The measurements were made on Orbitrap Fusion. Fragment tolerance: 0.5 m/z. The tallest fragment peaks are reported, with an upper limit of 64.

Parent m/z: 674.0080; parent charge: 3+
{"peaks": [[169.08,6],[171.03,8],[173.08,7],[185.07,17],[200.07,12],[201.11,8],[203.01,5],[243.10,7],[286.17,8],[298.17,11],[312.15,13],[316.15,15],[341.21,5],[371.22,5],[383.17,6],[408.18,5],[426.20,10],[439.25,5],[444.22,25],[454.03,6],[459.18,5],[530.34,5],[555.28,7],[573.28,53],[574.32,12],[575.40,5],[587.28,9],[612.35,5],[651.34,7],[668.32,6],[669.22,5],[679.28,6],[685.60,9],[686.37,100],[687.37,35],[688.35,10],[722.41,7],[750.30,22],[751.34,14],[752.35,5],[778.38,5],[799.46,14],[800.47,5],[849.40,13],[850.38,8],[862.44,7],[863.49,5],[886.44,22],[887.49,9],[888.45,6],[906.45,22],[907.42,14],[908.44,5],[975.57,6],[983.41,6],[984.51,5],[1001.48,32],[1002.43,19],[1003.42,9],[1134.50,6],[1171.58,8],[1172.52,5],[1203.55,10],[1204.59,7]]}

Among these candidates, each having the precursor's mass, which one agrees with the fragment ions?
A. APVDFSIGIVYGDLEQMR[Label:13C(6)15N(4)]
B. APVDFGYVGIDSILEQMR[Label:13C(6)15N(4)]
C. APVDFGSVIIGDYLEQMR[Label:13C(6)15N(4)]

B
Compare the matched b and y ions: 8 for A, 17 for B and 13 for C.

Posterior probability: 99%
Annotation:
* 169.08 = b2
* 185.07 = y1
* 298.17 = y2-H2O
* 316.15 = y2
* 383.17 = b4
* 426.20 = y3-H2O
* 444.22 = y3
* 530.34 = b5
* 555.28 = y4-H2O
* 573.28 = y4
* 574.32 = y4 13C
* 587.28 = b6
* 686.37 = y5
* 687.37 = y5 13C
* 750.30 = b7
* 751.34 = b7 13C
* 799.46 = y6
* 800.47 = y6 13C
* 849.40 = b8
* 850.38 = b8 13C
* 886.44 = y7
* 887.49 = y7 13C
* 906.45 = b9
* 907.42 = b9 13C
* 983.41 = y8-H2O
* 1001.48 = y8
* 1002.43 = y8 13C
* 1134.50 = b11
* 1171.58 = y10
* 1172.52 = y10 13C
* 1203.55 = b12-H2O
* 1204.59 = b12-H2O 13C